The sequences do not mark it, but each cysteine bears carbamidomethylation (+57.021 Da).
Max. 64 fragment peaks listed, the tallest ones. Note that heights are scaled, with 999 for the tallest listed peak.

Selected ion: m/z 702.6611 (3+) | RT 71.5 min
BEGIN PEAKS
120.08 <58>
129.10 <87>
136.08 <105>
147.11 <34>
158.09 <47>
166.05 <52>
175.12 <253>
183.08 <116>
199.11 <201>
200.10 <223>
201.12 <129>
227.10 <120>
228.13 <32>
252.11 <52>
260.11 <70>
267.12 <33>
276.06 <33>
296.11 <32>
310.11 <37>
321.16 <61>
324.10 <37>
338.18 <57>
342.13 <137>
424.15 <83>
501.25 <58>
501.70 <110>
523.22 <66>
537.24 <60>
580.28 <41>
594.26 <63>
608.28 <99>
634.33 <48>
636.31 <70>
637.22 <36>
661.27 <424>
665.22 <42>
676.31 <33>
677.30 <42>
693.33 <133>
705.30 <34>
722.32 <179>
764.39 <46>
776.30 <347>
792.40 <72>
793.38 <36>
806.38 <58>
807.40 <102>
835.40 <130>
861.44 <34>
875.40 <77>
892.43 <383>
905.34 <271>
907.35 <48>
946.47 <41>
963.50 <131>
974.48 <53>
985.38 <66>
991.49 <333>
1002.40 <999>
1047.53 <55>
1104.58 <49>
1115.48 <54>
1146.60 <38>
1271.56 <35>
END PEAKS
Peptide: AQVGDHNIGVIPEDCYYR [0.99]
Monoisotopic mass: 2104.9636 Da | Precursor error: -1.0 ppm | Bond coverage: 12 of 17 | Protein: Uridine kinase (udk, B4ESY8)
Identified fragments: 136.08: immonium Y, 158.09: y1-17, 175.12: y1, 183.08: b2-17, 199.11: internal PE-28, 200.10: b2, 227.10: internal PE, 228.13: internal QV, 252.11: internal HN, 276.06: internal DC, 296.11: internal CY-28, 310.11: internal GDH, 321.16: y2-17, 324.10: internal CY, 338.18: y2, 342.13: internal PED, 424.15: internal GDHN, 501.25: y3, 501.70: y7^2, 580.28: a6, 608.28: b6, 661.27: y4, 665.22: internal PEDCY, 722.32: b7, 776.30: y5, 807.40: a8, 835.40: b8, 875.40: b9-17, 892.43: b9, 963.50: a10, 985.38: y7-17, 991.49: b10, 1002.40: y7, 1104.58: b11, 1115.48: y8, 1271.56: y10

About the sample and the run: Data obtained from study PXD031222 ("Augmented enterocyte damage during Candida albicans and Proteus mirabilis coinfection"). Species in the dataset: Candida albicans and Proteus mirabilis HI4320. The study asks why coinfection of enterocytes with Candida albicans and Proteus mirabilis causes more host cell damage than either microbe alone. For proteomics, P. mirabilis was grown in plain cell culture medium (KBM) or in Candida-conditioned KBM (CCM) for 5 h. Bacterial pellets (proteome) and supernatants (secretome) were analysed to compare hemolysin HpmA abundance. Conditions of this sample: strain: HI4320; medium: KBM cell culture medium; treatment: none (unconditioned medium); time: 5 h. Digested with trypsin. Measurements were performed with Q Exactive HF as the instrument.